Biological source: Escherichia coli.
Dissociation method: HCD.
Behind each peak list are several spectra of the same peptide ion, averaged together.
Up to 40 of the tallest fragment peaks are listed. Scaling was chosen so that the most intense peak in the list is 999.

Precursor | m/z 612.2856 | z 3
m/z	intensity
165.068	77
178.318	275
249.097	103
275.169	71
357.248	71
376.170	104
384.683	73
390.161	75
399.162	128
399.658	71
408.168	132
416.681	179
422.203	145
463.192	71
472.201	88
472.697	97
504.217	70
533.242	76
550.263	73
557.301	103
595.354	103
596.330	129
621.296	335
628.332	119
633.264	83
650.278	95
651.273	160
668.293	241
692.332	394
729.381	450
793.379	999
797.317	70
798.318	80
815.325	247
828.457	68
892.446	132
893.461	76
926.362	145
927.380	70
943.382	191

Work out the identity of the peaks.
mz,ion
249.097,b(2)-NH3+
275.169,y(2)+
399.162,b(7)-H2O++
399.658,b(7)-NH3++
408.168,b(7)++
422.203,y(3)+
463.192,b(8)-H2O++
472.201,b(8)++
472.697,b(8)++ isotope
550.263,y(4)+
557.301,y(5)-CH4SO+
621.296,y(5)+
628.332,y(6)-CH4SO+
650.278,b(6)-H2O+
651.273,b(6)-NH3+
668.293,b(6)+
692.332,y(6)+
729.381,y(7)-CH4SO+
793.379,y(7)+
797.317,b(7)-H2O+
815.325,b(7)+
828.457,y(8)-CH4SO+
892.446,y(8)+
893.461,y(8)+ isotope
926.362,b(8)-NH3+
927.380,b(8)-NH3+ isotope
943.382,b(8)+

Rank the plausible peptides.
{"QHATTEM(ox)QVTAAQM(ox)QK": "99%"}

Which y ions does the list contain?
y2, y3, y4, y5, y6, y7 and y8.

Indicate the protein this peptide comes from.
Protein TraB (traB, P41067), residues 68 to 83.

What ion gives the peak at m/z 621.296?
m/z 621.296 is labelled y(5)+, which refers to the last 5 residues (AQMQK), charge 1+.